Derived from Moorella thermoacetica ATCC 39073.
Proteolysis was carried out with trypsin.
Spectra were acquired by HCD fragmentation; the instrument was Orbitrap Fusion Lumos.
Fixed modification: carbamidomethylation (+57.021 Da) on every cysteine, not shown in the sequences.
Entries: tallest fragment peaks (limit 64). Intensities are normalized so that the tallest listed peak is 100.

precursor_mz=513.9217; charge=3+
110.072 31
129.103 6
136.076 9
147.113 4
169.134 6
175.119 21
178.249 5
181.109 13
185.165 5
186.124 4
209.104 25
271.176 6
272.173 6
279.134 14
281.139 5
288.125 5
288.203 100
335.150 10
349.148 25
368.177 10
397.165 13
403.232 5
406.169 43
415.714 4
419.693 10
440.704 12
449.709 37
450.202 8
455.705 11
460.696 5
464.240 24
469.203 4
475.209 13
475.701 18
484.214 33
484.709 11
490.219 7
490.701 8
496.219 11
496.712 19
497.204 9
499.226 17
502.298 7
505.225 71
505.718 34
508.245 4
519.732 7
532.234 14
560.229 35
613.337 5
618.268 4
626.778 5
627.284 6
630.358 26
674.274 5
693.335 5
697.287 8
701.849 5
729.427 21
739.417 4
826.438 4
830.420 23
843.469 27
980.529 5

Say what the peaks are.
288.20 = y2 | 406.17 = b7²⁺ | 560.23 = b5 | 110.07 = Imm-H | 843.47 = y7 | 630.36 = y5 | 349.15 = b6²⁺ | 209.10 = b2 | 729.43 = y6 | 175.12 = y1 | 532.23 = a5 | 397.17 = b4 | 181.11 = a2 | 455.71 = b8²⁺ | 136.08 = Imm-Y | 697.29 = b6 | 502.30 = y4 | 519.73 = b9²⁺ | 271.18 = y2-NH3 | 627.28 = b11²⁺ M+1 | 613.34 = y5-NH3 | 980.53 = y8 | 403.23 = y3 | 693.34 = y12-NH3²⁺ | 701.85 = y12²⁺ | 626.78 = b11²⁺ | 826.44 = y7-NH3 | 618.27 = b11-NH3²⁺ | 508.25 = prec-NH3³⁺

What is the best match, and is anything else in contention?
HAGMYHNVQVDIR (confidence 99%)

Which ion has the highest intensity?
Identity of m/z 288.203: y2 - the last 2 residues (IR), charge 1+.

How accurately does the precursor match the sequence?
+1.3 ppm, based on a calculated m/z of 513.9210.